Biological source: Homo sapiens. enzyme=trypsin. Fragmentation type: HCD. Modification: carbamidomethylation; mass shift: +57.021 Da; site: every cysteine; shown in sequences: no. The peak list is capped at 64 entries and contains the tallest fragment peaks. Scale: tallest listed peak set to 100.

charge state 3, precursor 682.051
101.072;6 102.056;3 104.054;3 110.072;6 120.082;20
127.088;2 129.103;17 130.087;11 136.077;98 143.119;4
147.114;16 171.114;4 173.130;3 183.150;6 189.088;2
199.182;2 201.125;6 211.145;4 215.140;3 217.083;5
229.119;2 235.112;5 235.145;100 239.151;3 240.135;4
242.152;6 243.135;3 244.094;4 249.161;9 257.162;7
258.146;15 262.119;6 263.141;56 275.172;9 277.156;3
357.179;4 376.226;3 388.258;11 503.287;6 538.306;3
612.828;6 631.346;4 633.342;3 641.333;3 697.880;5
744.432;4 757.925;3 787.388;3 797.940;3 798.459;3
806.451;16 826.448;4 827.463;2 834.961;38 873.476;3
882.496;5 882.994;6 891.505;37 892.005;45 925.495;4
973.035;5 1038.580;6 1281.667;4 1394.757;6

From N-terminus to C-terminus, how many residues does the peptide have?
Residues: 17.

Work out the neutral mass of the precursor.
That works out to 2043.131 Da: (m/z − 1.00728) × 3.

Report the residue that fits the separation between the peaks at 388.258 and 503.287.
Here the gap is 115.029, a match for aspartate (D) with its residue mass of 115.027.

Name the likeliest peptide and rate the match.
VYLGPPRLFQELQDLQK
Assignment confidence: 99%

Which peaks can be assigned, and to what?
101.07 is imm Q; 102.06 is imm E; 120.08 is imm F; 129.10 is y1-H2O; 130.09 is y1-NH3; 136.08 is imm Y; 143.12 is LG-CO internal; 147.11 is y1; 171.11 is LG internal; 201.13 is DL-CO internal; 215.14 is EL-CO internal; 229.12 is DL internal; 235.15 is a2; 242.15 is LQ internal; 243.14 is EL internal; 244.09 is QD internal; 249.16 is YL-CO internal; 257.16 is y2-H2O; 258.15 is y2-NH3; 263.14 is b2; 275.17 is y2; 277.16 is YL internal; 357.18 is LQD internal; 376.23 is b3; 388.26 is y3; 503.29 is y4; 631.35 is y5; 744.43 is y6; 757.93 is y12++; 797.94 is y13-NH3++; 806.45 is y13++; 826.45 is y14-NH3++; 834.96 is y14++; 873.48 is y7; 882.50 is y15-H2O++; 882.99 is y15-NH3++; 891.51 is y15++; 892.01 is y15++ iso1; 973.04 is y16++

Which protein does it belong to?
Rho guanine nucleotide exchange factor 10-like protein (ARHGEF10L, Q9HCE6), residues 645 to 661.

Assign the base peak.
m/z 235.145 is identified as a2, representing the first 2 residues (VY), charge 1+, minus CO.